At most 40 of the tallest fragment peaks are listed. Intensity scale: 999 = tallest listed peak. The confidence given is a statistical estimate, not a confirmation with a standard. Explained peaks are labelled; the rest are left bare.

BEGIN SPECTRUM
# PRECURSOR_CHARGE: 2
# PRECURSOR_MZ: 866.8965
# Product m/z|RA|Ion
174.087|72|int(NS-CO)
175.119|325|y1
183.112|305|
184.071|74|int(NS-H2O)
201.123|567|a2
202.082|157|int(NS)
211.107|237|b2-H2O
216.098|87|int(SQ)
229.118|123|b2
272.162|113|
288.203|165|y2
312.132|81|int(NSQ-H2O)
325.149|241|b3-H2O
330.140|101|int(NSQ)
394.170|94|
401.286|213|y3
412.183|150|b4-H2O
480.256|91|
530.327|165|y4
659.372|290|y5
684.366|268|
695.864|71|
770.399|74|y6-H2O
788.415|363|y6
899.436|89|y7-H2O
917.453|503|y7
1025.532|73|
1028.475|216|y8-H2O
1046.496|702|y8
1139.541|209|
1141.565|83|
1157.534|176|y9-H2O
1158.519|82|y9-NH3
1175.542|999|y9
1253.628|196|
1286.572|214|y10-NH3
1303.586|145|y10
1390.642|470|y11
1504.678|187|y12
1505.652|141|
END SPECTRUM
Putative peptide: EVNSQEEEEEELLR
Estimated probability: 99%
Molecular formula: C70H113N19O32
Error: -0.8 ppm
Protein: BRCA1-A complex subunit RAP80 (UIMC1, Q96RL1)
Residues: 98-111

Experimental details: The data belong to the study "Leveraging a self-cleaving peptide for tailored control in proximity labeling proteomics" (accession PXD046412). Organism of origin: Homo sapiens. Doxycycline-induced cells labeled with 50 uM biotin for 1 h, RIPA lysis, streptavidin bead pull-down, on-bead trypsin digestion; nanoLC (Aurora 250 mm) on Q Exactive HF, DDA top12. Experimental condition: material: cells; extract: streptavidin pull-down of biotinylated proteins. Protease used: trypsin. Acquisition was done on Q Exactive HF. Multiply charged fragments may be listed at their singly charged m/z, since the data were charge-deconvoluted.